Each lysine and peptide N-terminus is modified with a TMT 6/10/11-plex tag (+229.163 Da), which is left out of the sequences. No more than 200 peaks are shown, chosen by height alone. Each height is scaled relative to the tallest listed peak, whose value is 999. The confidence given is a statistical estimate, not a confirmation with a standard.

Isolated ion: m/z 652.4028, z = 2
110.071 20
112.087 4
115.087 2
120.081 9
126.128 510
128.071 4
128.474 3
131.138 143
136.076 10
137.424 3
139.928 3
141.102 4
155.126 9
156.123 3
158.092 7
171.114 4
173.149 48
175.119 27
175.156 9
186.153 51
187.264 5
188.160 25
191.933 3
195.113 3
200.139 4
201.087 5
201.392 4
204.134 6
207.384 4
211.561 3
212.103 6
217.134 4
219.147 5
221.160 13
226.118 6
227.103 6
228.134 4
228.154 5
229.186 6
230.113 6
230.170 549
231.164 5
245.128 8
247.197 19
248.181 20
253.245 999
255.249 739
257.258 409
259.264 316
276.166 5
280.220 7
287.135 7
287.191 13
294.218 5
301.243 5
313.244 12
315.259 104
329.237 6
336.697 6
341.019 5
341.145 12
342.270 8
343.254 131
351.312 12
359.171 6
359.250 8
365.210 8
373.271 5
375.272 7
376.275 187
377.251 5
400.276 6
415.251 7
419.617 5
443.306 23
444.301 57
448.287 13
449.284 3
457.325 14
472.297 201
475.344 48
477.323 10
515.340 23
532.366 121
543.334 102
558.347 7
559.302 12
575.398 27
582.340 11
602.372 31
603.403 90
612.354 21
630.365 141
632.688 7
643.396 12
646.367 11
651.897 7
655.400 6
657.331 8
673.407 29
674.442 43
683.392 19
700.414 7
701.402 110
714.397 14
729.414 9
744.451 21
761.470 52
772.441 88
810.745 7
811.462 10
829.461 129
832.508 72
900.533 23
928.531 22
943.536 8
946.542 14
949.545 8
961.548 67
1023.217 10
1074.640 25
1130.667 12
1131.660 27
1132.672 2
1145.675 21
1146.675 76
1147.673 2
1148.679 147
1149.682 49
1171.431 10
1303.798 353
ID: LEASAAGVK
Confidence: 99%
Molecular formula: C52[13C]8H104N12[15N]2O17; Bond coverage: 8 of 8; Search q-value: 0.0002; From protein: CBM20 domain-containing protein (KIW84_066600, A0A9D4WIK2); Position in protein: 788-796; Species: Pisum sativum; Observed mass: 1302.791 Da; Stretches of unproven order: none
Ion assignments: {"126.128": "reporter", "131.138": "reporter", "212.103": "internal ASA-H2O", "228.134": "internal AGV", "230.113": "internal ASA", "230.170": "cleaved tag", "287.135": "internal SAAG", "315.259": "a1", "343.254": "b1", "359.250": "y1-NH3", "376.275": "y1", "444.301": "a2", "472.297": "b2", "475.344": "y2", "515.340": "a3", "532.366": "y3", "543.334": "b3", "602.372": "a4", "603.403": "y4", "612.354": "b4-H2O", "630.365": "b4", "643.396": "parent-H2O^2", "673.407": "a5", "674.442": "y5", "683.392": "b5-H2O", "701.402": "b5", "744.451": "y6-NH3", "761.470": "y6", "772.441": "b6", "829.461": "b7", "832.508": "y7", "900.533": "a8", "928.531": "b8", "943.536": "y8-H2O", "961.548": "y8", "1303.798": "parent"}

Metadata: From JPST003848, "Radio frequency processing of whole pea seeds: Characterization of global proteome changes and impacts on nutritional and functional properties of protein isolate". Source organism: Lathyrus oleraceus subsp. oleraceus. Experimental condition: material: seed protein isolate. Digestion protease: trypsin. What were the spectra measured on? Q Exactive.